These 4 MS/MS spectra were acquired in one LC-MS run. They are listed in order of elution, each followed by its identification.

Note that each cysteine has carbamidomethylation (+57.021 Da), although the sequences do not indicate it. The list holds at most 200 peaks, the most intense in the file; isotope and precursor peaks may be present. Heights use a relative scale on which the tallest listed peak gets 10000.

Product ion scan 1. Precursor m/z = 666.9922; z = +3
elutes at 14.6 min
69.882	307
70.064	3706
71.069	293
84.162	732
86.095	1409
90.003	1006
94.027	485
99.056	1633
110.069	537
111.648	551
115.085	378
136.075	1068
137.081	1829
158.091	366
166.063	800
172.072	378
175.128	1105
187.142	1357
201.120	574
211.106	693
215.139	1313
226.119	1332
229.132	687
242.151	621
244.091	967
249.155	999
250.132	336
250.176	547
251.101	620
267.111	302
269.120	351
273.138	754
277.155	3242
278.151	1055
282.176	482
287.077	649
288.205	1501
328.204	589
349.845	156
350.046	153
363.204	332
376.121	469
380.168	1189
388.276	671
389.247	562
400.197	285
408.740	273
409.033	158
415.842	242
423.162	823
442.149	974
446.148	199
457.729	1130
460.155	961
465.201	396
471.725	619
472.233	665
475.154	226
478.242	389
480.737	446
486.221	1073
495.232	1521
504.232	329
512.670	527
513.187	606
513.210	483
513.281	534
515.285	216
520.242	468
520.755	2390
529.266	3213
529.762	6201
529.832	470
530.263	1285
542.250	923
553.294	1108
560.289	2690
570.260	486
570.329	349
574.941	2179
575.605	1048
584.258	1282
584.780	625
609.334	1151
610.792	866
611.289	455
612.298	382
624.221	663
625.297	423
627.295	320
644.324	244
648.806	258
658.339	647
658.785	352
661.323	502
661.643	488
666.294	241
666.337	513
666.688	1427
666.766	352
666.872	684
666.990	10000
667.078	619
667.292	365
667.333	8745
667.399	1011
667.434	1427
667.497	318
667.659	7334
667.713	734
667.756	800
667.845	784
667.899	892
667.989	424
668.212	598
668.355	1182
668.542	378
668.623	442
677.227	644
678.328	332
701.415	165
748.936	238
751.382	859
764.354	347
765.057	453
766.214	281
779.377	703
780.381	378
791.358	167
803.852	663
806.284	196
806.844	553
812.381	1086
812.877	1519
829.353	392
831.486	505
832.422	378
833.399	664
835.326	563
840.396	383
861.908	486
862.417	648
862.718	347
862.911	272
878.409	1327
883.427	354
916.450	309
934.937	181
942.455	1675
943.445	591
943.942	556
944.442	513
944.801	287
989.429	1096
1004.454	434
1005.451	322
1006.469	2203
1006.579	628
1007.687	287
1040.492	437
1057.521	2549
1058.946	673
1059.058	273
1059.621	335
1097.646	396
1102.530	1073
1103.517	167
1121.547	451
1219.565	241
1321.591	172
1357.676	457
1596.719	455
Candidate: LYVHEHYPQGNCNVLR (almost certain, 99%)
Peak labels: 70.064 imm. P, 71.069 imm. P isotope, 86.095 imm. L/I, 110.069 imm. H, 136.075 imm. Y, 158.091 y(1)-NH3+, 249.155 a(2)+, 277.155 b(2)+, 288.205 y(2)+, 400.197 YVH internal, 446.148 GNCN internal, 471.725 b(7)++, 472.233 y(8)-NH3++, 480.737 y(8)++, 513.281 b(4)+, 520.755 y(9)-NH3++, 529.266 y(9)++, 574.941 y(14)+++, 610.792 y(10)++, 611.289 y(10)++ isotope, 644.324 y(5)-NH3+, 661.323 precursor-NH3+++, 666.990 precursor+++, 779.377 b(6)+, 780.381 b(6)+ isotope, 803.852 y(13)-NH3++, 806.844 b(13)++, 812.381 y(13)++, 812.877 y(13)++ isotope, 832.422 y(7)+, 861.908 y(14)++, 862.417 y(14)++ isotope, 862.911 y(14)++ 2nd isotope, 934.937 y(15)-NH3++, 942.455 b(7)+, 943.445 y(15)++, 943.942 y(15)++ isotope, 944.442 y(15)++ 2nd isotope, 1040.492 y(9)-NH3+, 1057.521 y(9)+, 1321.591 b(11)-NH3+

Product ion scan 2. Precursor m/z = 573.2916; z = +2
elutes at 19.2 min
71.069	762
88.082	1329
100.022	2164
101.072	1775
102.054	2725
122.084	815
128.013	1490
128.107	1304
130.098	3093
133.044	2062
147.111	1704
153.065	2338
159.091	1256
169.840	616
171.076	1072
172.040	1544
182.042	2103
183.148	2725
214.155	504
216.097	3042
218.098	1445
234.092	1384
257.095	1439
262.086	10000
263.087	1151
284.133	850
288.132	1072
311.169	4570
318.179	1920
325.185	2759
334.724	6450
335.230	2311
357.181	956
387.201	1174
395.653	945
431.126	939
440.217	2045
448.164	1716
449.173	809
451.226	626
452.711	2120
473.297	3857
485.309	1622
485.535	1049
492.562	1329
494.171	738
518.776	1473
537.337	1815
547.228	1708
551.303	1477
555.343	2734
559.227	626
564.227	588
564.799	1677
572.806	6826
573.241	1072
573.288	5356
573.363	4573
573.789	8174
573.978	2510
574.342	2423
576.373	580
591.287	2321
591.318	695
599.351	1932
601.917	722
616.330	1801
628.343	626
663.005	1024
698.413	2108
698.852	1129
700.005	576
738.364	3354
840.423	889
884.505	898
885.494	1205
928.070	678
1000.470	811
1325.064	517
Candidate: CTWVNPLQK (almost certain, 98%)
Peak labels: 101.072 imm. Q, 133.044 a(1)+, 147.111 y(1)+, 159.091 imm. W, 234.092 a(2)+, 262.086 b(2)+, 263.087 b(2)+ isotope, 311.169 VNP internal, 325.185 NPL internal, 387.201 TWV internal, 448.164 b(3)+, 485.309 y(4)+, 547.228 b(4)+, 573.288 precursor++, 599.351 y(5)+, 698.413 y(6)+, 884.505 y(7)+

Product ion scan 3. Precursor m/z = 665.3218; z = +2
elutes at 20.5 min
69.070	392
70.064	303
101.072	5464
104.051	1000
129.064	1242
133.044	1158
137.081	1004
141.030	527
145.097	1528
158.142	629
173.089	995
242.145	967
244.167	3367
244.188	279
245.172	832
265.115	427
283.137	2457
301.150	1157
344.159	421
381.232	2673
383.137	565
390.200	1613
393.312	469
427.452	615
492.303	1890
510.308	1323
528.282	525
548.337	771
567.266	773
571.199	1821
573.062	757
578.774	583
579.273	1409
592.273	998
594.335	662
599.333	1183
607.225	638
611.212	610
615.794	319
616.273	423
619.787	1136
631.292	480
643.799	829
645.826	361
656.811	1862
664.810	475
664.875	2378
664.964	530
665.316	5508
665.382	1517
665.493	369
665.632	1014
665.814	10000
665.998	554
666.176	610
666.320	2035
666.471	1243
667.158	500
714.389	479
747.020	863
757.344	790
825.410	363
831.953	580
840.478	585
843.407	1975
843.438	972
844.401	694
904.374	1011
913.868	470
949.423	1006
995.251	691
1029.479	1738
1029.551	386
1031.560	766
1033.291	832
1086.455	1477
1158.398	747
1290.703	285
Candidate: TAQWEWFHPK (almost certain, 99%)
Peak labels: 70.064 imm. P, 101.072 imm. Q, 145.097 a(2)+, 173.089 b(2)+, 244.167 y(2)+, 245.172 y(2)+ isotope, 283.137 b(3)-H2O+, 301.150 b(3)+, 381.232 y(3)+, 528.282 y(4)+, 579.273 y(8)++, 592.273 b(9)++, 616.273 b(5)+, 656.811 precursor-NH3++, 825.410 y(6)-H2O+, 843.407 y(6)+, 949.423 b(7)+, 1029.479 y(7)+

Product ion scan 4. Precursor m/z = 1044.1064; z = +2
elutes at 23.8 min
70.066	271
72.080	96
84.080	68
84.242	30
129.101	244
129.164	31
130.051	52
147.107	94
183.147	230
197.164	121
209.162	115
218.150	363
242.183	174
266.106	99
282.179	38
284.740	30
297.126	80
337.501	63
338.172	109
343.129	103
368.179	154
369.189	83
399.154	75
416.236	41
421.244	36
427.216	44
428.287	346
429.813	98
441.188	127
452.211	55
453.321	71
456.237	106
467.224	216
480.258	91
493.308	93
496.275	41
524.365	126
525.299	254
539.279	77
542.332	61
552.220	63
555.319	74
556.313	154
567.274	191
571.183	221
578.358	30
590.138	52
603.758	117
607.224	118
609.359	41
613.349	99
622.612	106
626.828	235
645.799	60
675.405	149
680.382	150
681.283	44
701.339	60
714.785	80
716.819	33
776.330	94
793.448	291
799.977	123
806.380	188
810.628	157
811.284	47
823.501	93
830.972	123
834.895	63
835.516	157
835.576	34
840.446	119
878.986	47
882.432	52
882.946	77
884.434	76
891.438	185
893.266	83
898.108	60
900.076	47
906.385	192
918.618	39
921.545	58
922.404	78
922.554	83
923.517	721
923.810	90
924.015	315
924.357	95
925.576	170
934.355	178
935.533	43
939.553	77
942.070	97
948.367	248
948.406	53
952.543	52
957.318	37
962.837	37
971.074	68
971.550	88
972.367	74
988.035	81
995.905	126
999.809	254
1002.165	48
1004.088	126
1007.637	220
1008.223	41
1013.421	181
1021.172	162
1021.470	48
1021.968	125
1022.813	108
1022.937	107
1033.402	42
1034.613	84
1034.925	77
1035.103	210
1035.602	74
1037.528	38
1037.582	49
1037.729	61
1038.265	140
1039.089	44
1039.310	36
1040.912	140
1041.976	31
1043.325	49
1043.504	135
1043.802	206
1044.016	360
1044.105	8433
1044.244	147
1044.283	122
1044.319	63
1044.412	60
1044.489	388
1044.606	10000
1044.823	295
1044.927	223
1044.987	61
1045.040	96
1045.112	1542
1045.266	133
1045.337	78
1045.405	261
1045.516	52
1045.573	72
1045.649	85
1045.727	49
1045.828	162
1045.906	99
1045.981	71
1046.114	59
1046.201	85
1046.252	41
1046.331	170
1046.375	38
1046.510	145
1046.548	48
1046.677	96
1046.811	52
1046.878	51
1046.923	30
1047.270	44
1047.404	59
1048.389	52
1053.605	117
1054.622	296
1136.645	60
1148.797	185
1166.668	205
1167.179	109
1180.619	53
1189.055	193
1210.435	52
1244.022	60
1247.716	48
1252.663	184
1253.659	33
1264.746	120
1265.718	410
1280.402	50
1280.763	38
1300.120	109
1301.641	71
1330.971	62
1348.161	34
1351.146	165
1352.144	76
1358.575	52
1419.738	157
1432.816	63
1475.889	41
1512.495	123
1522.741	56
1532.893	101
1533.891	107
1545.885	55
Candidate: LKPSEGPVLITEPALNPLAK (highly likely, 90%)
Peak labels: 70.066 imm. P, 72.080 imm. V, 84.080 imm. K-NH3, 129.101 y(1)-H2O+, 218.150 y(2)+, 242.183 b(2)+, 282.179 PAL internal, 428.287 y(4)+, 525.299 y(5)-NH3+, 542.332 y(5)+, 555.319 b(5)+, 567.274 PSEGPV internal, 823.501 y(8)+, 878.986 b(17)++, 921.545 b(9)+, 923.517 y(18)++, 924.015 y(18)++ isotope, 935.533 b(18)++, 952.543 y(9)+, 971.074 b(19)++, 1034.613 b(10)+, 1035.103 precursor-H2O++, 1035.602 precursor-H2O++ isotope, 1044.105 precursor++, 1053.605 y(10)+, 1166.668 y(11)+, 1432.816 b(14)+, 1475.889 y(14)+, 1532.893 y(15)+, 1533.891 y(15)+ isotope, 1545.885 b(15)+

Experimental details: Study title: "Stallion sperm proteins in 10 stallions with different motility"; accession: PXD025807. Taxon: Equus caballus. The sample: material: spermatozoa; method: reversed-phase UHPLC, positive ESI, Q-TOF, auto MS/MS, label-free. Protease for the digest: trypsin. Fragmented using CID.